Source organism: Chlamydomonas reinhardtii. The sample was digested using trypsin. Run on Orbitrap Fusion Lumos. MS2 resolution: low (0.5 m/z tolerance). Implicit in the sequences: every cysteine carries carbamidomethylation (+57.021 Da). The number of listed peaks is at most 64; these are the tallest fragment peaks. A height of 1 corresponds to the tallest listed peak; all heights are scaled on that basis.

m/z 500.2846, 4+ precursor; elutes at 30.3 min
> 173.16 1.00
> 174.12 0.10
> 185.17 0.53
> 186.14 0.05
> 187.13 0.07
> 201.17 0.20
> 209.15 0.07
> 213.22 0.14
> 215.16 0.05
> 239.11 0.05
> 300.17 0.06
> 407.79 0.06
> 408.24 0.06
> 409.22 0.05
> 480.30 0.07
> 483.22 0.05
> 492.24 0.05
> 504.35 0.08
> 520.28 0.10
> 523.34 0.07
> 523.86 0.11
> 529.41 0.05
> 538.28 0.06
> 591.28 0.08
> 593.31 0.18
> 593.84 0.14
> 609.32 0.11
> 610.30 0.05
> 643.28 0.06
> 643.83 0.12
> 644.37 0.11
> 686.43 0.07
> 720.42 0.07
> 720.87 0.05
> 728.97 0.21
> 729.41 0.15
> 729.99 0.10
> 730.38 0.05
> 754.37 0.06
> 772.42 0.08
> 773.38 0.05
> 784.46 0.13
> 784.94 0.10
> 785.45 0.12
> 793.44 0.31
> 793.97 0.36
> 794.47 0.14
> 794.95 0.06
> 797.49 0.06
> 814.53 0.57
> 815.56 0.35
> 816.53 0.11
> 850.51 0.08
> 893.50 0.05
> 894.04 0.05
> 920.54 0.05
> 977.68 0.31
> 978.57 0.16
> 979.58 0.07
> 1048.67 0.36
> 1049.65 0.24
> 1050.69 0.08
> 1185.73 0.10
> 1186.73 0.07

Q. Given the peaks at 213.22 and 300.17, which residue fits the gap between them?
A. Difference 86.95, in line with serine (S) (residue mass 87.03).

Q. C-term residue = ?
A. Lysine, symbol K.

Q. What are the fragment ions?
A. {"185.17": "a(2)", "213.22": "b(2)", "300.17": "b(3)", "504.35": "y(4)", "593.31": "y(10)^2 or b(11)^2", "643.83": "y(11)^2", "728.97": "y(13)^2", "784.46": "y(14)-18^2", "793.44": "y(14)^2", "797.49": "y(7)-17", "814.53": "y(7)", "815.56": "y(7)+i", "893.50": "y(16)^2", "977.68": "y(8)", "978.57": "y(8)+i", "1048.67": "y(9)", "1049.65": "y(9)+i", "1185.73": "y(10)", "1186.73": "y(10)+i"}

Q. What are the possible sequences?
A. VLSIEGLTHAYPGRPLFK - almost certain, 99%

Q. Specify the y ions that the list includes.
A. y4, y7, y8, y9, y10, y11, y13, y14 and y16.

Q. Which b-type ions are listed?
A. b2 and b3.